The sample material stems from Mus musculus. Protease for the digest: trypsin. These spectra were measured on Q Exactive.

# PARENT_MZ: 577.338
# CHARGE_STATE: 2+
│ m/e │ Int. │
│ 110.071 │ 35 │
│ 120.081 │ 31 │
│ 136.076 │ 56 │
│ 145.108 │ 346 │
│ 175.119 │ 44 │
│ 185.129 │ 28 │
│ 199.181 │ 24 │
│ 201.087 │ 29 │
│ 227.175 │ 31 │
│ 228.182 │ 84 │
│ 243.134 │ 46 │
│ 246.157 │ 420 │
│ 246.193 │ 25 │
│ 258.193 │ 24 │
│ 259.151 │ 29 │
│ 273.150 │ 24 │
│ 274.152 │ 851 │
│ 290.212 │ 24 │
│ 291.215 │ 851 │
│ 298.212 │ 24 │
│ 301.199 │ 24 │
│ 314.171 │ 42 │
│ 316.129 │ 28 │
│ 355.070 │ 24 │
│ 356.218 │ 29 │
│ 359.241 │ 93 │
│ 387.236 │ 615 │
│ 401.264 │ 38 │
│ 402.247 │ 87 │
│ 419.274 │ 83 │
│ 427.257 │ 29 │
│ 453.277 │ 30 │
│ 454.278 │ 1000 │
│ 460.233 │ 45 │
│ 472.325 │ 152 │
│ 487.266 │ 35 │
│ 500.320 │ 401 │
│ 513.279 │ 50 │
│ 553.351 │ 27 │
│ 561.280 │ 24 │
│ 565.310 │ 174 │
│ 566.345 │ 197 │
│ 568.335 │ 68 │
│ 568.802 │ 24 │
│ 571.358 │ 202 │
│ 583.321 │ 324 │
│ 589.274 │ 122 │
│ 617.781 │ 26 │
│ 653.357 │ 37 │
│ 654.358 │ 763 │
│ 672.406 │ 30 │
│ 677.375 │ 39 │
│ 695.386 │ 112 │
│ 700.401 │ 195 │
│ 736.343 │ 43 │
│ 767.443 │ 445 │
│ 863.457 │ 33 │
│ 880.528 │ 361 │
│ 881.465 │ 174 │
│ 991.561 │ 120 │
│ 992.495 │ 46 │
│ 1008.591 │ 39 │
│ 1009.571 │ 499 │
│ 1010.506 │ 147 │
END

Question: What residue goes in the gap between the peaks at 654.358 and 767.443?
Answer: The distance between the peaks is 113.085, which fits the residue mass of leucine or isoleucine (L/I), 113.084.

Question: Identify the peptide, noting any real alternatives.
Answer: (itraq4)-ELLAEYK(itraq4) [near certain]

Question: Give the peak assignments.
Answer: 136.08 (imm. Y), 145.11 (intact tag), 185.13 (int(LA)), 199.18 (int(LL-CO)), 201.09 (int(AE)), 227.18 (int(LL)), 246.16 (a(1)), 274.15 (b(1)), 291.22 (y(1)), 298.21 (int(LLA)), 314.17 (int(LAE)), 359.24 (a(2)), 387.24 (b(2)), 427.26 (int(LLAE)), 454.28 (y(2)), 472.33 (a(3)), 500.32 (b(3)), 553.35 (b(4)-H2O), 565.31 (y(3)-H2O), 568.34 (precursor-H2O²⁺), 571.36 (b(4)), 583.32 (y(3)), 654.36 (y(4)), 672.41 (a(5)), 700.40 (b(5)), 767.44 (y(5)), 863.46 (b(6)), 880.53 (y(6))

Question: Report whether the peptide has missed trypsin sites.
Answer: The peptide contains none.